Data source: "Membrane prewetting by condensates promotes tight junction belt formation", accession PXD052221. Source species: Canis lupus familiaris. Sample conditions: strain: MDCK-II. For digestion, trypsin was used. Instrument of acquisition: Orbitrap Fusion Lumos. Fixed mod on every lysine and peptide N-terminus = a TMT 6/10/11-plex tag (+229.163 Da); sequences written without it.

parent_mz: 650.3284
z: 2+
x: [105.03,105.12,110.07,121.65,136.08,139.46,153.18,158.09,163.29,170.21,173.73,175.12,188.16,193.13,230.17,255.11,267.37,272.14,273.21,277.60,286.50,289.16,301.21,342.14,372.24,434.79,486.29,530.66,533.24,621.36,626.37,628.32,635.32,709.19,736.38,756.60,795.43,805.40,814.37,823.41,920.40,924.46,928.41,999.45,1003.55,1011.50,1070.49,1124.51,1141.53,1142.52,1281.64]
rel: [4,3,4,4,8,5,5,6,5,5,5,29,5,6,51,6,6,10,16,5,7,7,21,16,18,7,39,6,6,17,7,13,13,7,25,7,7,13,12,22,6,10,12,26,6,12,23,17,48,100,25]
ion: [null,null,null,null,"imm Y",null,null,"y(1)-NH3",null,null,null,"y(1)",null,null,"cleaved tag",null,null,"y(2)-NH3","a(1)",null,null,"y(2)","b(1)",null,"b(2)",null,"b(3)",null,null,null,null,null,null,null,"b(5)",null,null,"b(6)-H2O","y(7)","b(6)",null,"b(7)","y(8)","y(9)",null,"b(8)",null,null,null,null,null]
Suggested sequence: AANYSSTSNR
Certainty: near certain, 99%
Elemental formula: C50[13C]4H87N16[15N]O20 | Share of listed intensity explained: 45% | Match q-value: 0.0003 | Protein: Transmembrane protein 43 (TMEM43, A0A8C0Z0J0) | Species: Canis lupus | Measured neutral mass: 1298.642 Da | Order taken from the database: Y4-S5